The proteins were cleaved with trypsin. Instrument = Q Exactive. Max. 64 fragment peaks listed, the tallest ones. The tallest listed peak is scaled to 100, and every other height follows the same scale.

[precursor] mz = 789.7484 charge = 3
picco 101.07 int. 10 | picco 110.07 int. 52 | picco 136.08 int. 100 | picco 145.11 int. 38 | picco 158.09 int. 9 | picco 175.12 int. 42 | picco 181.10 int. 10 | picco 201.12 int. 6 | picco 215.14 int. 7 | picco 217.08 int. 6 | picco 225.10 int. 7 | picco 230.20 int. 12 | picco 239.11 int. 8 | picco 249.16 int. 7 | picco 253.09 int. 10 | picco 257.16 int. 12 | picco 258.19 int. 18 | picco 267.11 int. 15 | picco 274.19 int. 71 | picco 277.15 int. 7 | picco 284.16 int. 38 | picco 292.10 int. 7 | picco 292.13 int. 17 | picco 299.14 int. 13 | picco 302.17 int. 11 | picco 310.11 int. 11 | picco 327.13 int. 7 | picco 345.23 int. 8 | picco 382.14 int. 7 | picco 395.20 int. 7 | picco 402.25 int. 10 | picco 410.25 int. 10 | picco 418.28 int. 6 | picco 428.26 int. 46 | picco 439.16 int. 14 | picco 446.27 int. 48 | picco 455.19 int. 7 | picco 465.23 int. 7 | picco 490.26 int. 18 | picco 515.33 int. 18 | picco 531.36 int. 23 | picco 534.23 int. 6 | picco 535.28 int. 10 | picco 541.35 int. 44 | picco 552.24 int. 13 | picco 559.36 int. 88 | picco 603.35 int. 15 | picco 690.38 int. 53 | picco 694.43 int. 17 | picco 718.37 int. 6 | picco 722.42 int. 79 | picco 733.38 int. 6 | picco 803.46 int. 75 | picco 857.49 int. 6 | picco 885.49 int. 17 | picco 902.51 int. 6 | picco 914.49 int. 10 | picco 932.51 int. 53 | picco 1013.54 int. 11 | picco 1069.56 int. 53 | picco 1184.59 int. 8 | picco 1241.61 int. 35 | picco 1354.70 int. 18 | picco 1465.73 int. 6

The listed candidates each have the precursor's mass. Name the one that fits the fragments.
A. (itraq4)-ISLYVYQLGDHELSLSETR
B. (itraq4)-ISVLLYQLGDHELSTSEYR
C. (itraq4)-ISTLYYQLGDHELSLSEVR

C
Matches (b and y ions) = 3 for A, 3 for B and 20 for C.

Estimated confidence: 99%
Fragment assignments:
101.07  Q immonium
110.07  H immonium
136.08  Y immonium
145.11  cleaved tag
158.09  y1-17
175.12  y1
201.12  int LS
215.14  int TL
217.08  int SE
225.10  int DH-28
230.20  a1
239.11  int HE-28
249.16  int LY-28
253.09  int DH
257.16  y2-17
258.19  b1
267.11  int HE
274.19  y2
277.15  int LY
284.16  int STL-18
292.13  int YQ
299.14  int YY-28
302.17  int STL
310.11  int GDH
327.13  int YY
345.23  b2
382.14  int DHE
418.28  a3
428.26  b3-18
439.16  int GDHE
446.27  b3
455.19  int YYQ
465.23  int STLY
490.26  y4
531.36  a4
535.28  y9^2+
541.35  b4-18
559.36  b4
603.35  y5
690.38  y6
694.43  a5
718.37  b11^2+
722.42  b5
733.38  y13-17^2+
803.46  y7
857.49  a6
885.49  b6
914.49  y8-18
932.51  y8
1013.54  b7
1069.56  y9
1184.59  y10
1241.61  y11
1354.70  y12
1465.73  y13-17